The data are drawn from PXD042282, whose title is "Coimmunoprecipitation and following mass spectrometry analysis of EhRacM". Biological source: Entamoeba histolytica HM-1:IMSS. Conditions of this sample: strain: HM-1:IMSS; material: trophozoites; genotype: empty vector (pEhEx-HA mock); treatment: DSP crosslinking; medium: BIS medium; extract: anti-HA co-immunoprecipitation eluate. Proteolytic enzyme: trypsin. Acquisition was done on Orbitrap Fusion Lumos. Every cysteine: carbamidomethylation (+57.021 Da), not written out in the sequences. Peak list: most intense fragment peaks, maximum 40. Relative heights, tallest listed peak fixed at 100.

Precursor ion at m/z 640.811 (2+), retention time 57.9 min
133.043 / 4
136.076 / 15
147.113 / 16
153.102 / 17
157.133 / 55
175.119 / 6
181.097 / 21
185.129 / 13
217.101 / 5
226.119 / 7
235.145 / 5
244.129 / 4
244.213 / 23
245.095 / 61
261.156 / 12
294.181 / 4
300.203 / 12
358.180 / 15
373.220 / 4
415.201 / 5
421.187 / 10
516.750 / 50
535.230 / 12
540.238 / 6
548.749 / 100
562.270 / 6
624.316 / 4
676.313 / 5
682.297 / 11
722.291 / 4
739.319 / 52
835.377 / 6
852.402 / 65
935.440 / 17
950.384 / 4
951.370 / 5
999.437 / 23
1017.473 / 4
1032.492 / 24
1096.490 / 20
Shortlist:
1. ALPM[Oxidation]LGFNCNK (prob. 0.99)
Molecular formula: C55H89N15O16S2 | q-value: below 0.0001 | Observed mass: 1279.607 Da | Order not shown by the fragments: A1-L2
What each peak is:
133.043 / 4 "Imm-C(cam)"
136.076 / 15 "?"
147.113 / 16 "y1"
153.102 / 17 "?"
157.133 / 55 "a2"
175.119 / 6 "?"
181.097 / 21 "?"
185.129 / 13 "b2"
217.101 / 5 "int. PM[Oxidation]-28"
226.119 / 7 "?"
235.145 / 5 "?"
244.129 / 4 "y2-17"
244.213 / 23 "?"
245.095 / 61 "int. PM[Oxidation]"
261.156 / 12 "y2"
294.181 / 4 "?"
300.203 / 12 "?"
358.180 / 15 "int. LPM[Oxidation]"
373.220 / 4 "?"
415.201 / 5 "int. PM[Oxidation]LG"
421.187 / 10 "y3"
516.750 / 50 "y9-64^2"
535.230 / 12 "y4"
540.238 / 6 "y9-17^2"
548.749 / 100 "y9^2"
562.270 / 6 "int. PM[Oxidation]LGF"
624.316 / 4 "?"
676.313 / 5 "int. PM[Oxidation]LGFN"
682.297 / 11 "y5"
722.291 / 4 "y6-17"
739.319 / 52 "y6"
835.377 / 6 "y7-17"
852.402 / 65 "y7"
935.440 / 17 "y8-64"
950.384 / 4 "?"
951.370 / 5 "?"
999.437 / 23 "y8"
1017.473 / 4 "?"
1032.492 / 24 "y9-64"
1096.490 / 20 "y9"